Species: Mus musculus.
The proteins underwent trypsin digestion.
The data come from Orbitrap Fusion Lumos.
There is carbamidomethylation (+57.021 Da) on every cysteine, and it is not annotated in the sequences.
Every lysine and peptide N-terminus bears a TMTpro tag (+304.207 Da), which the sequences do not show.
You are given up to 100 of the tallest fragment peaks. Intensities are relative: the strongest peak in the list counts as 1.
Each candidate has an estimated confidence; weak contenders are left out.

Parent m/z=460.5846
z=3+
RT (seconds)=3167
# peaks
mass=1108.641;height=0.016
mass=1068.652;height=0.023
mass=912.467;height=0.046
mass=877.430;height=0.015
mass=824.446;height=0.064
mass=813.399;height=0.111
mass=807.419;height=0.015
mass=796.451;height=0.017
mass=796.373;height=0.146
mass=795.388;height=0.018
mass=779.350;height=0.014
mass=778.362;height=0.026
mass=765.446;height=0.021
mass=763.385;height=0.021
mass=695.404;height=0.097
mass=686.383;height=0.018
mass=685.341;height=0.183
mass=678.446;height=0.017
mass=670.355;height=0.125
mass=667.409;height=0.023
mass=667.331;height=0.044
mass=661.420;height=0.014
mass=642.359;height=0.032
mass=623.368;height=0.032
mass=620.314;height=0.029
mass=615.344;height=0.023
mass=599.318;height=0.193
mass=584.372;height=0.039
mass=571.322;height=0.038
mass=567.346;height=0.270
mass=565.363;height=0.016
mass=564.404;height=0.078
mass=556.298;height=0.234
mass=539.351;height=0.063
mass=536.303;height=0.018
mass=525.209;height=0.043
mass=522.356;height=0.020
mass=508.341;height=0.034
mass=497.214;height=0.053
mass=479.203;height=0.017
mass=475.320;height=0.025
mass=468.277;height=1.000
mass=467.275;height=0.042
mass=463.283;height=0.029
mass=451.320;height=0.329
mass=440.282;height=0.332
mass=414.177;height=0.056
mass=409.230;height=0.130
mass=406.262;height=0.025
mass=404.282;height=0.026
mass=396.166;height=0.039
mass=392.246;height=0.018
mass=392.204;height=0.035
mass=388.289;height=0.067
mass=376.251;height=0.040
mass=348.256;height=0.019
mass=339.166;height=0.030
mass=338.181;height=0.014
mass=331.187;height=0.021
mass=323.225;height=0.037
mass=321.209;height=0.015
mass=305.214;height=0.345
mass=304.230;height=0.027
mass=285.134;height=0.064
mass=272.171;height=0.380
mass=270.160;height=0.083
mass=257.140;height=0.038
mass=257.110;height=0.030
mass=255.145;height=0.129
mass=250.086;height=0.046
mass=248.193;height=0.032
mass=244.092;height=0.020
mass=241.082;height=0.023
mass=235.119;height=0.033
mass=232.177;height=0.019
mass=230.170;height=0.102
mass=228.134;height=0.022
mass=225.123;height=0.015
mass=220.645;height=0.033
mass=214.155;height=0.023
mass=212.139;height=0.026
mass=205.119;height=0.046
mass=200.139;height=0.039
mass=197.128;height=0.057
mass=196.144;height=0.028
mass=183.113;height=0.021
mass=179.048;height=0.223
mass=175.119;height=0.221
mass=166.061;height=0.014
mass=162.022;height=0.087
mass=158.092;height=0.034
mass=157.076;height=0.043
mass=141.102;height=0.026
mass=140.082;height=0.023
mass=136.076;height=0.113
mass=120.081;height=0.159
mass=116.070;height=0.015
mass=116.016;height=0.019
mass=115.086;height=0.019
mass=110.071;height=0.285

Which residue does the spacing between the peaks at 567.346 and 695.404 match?
The residue matching the gap of 128.058 is glutamine (Q), residue mass 128.059.

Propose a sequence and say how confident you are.
YVQEFHPR
Confidence: 99%
Other possibilities: none

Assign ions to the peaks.
y1 175.119; y2 272.171; y3 409.230; y3 2+ 205.119; y4 556.298; y5 685.341; y6 813.399; y7 912.467; b1 468.277; b2 567.346; b3 695.404; b4 824.446; y1-NH3 158.092; y2-NH3 255.145; y3-NH3 392.204; y5-H2O 667.331; y6-H2O 795.388; y6-NH3 796.373; b4-NH3 807.419; a1 440.282; a2 539.351; a3 667.409; a4 796.451; internal VQ-CO 200.139; internal VQ 228.134; internal HP 235.119; internal FH-CO 257.140; internal FH 285.134; internal EFH-H2O 396.166; internal EFH 414.177; immonium H 110.071; immonium F 120.081; immonium Y 136.076; intact tag 305.214

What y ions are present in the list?
y1, y2, y3, y4, y5, y6 and y7.